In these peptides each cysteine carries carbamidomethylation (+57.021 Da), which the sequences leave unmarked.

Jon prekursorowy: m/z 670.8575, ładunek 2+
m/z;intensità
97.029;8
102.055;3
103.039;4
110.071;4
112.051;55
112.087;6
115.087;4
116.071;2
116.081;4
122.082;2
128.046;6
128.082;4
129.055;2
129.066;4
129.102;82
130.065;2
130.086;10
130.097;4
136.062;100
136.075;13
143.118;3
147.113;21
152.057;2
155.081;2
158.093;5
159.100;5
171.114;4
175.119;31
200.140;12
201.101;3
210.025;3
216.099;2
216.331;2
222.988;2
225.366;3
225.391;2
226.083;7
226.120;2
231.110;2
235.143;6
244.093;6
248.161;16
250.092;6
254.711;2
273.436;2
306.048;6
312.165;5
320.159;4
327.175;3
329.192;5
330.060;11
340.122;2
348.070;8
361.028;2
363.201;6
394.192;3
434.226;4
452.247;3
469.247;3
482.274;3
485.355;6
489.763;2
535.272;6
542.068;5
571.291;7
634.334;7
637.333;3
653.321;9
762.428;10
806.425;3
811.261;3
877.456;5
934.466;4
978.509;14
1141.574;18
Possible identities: {"AKYTDKVTGETK": "99%"}
Modified residues: none | Molecular formula: C58H97N15O21 | Mass error: +1.6 ppm | Matched intensity: 37% | Backbone bonds with an ion: 9 of 11 | Source protein: Alanine/arginine aminopeptidase (AAP1, P37898) | Position in protein: 113-124 | Organism: Saccharomyces cerevisiae | Precursor neutral mass: 1339.700 Da | Order not shown by the fragments: A1-K2, G9-E10
Assigned peaks:
ion	m/z
immonium E	102.055
y_1-18	129.102
y_1-17	130.086
immonium Y	136.075
y_1	147.113
b_2	200.140
y_2	248.161
b_3	363.201
y_4	434.226
y_9^2+	489.763
y_5	535.272
y_10^2+	571.291
y_6	634.334
y_7	762.428
b_7	806.425
y_8	877.456
y_9	978.509
y_10	1141.574

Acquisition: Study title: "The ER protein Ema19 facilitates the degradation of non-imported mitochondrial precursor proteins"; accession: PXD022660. The study covers Chlamydomonas reinhardtii and Saccharomyces cerevisiae. Recorded for this sample: material: cell lysate; medium: full medium with 2% glucose; extract: GFP-Trap co-immunoprecipitation, on-bead tryptic digest. Digestion enzyme: trypsin. Analysis was carried out on Q Exactive HF. Charge deconvolution was applied to those fragments whose charge was readable.